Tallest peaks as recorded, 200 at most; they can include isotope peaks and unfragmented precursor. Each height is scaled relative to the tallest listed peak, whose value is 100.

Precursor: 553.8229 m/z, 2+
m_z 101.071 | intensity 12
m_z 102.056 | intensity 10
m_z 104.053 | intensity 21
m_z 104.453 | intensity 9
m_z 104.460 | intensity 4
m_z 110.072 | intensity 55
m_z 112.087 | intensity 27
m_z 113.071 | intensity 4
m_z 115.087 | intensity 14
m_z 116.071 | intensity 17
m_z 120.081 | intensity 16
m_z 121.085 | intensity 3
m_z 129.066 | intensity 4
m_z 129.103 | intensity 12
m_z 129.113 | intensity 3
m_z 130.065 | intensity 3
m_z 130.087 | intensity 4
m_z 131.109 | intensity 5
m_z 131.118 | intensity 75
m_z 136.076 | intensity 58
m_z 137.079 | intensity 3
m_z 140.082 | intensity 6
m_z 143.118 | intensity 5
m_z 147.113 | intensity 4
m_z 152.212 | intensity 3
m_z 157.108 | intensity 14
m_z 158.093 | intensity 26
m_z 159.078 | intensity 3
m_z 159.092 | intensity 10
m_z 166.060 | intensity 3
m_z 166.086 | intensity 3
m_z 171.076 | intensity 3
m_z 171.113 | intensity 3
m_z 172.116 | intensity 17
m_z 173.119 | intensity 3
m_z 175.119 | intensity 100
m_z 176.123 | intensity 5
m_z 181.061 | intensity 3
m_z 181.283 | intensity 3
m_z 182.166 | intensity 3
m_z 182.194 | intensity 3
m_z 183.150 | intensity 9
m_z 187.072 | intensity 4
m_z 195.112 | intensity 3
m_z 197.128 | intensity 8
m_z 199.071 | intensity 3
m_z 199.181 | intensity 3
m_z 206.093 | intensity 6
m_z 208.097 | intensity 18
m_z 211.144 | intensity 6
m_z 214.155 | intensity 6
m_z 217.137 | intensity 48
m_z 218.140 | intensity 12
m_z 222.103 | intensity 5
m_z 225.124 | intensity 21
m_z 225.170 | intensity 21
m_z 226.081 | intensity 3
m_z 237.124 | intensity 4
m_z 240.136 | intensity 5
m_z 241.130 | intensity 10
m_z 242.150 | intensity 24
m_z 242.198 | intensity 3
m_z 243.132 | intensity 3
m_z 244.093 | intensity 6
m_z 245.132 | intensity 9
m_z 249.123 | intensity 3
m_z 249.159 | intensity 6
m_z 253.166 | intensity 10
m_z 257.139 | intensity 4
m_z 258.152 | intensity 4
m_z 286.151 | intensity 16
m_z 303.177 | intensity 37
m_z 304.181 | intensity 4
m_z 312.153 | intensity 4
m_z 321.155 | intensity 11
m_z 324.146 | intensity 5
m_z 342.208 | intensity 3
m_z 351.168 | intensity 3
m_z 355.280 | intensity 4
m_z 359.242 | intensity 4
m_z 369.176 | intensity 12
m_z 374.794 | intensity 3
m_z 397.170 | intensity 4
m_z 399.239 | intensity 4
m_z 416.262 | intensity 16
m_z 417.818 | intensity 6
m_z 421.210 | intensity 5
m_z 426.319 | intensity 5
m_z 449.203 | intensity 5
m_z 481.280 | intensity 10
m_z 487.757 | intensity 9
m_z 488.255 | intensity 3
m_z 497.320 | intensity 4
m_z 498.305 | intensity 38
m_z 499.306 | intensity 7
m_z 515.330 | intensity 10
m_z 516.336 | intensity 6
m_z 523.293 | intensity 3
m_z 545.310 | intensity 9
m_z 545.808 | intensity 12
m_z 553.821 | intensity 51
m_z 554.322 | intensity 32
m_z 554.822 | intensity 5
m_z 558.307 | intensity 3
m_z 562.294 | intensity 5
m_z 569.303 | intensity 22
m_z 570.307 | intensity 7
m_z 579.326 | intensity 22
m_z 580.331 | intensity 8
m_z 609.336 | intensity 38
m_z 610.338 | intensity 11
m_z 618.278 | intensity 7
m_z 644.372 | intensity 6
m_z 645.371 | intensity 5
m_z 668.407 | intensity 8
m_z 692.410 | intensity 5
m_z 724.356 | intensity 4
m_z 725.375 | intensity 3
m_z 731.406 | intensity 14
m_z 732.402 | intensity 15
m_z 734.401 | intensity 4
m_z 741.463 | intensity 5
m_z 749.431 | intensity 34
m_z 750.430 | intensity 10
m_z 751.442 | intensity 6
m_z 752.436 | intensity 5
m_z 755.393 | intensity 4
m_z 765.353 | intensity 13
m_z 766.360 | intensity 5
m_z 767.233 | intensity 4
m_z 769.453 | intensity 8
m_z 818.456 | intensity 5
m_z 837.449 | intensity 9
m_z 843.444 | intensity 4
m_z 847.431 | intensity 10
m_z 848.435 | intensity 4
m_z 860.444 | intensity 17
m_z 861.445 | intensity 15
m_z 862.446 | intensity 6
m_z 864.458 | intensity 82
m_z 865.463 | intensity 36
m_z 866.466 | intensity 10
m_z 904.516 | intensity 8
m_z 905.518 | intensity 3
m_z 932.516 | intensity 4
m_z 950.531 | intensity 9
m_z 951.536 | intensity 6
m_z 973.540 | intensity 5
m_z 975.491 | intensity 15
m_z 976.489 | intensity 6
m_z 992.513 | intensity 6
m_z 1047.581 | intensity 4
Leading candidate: RLIDLGTYR
Reliability: 0.90
Modified residues: none
Formula: C49H83N15O14
Monoisotopic mass: 1105.6244 Da
Precursor error: +6.2 ppm
Intensity explained: 31%
Bond coverage: 7 of 8
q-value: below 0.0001
Protein match: Small ribosomal subunit protein uS13 (rpsM, Q7WRA0)
Organism: Bordetella bronchiseptica
Precursor neutral mass: 1105.631 Da
Residues whose order the peaks leave open: L5-G6
Explained peaks: 112.087: R-NH3 immonium | 129.113: a1 | 136.076: Y immonium | 137.079: Y immonium isotope | 157.108: y1-H2O | 158.093: y1-NH3 | 175.119: y1 | 176.123: y1 isotope | 242.198: a2 | 253.166: b2-NH3 | 321.155: y2-NH3 | 355.280: a3 | 481.280: b4-NH3 | 498.305: b4 | 499.306: b4 isotope | 545.310: prec-NH3++ | 545.808: prec-NH3++ isotope | 553.821: prec++ | 554.322: prec++ isotope | 554.822: prec++ 2nd isotope | 609.336: y5 | 610.338: y5 isotope | 668.407: b6 | 724.356: y6 | 741.463: a7 | 752.436: b7-NH3 | 769.453: b7 | 837.449: y7 | 932.516: b8 | 950.531: y8 | 951.536: y8 isotope

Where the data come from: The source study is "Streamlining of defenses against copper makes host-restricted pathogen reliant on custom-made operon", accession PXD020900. Sampled organism(s): Bordetella bronchiseptica. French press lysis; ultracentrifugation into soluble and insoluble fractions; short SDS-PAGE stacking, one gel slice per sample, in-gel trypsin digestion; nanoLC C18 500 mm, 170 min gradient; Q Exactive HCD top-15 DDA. Experimental condition: material: cells; medium: Stainer-Scholte medium. Digestion of the proteins employed trypsin. What were the spectra measured on? Q Exactive.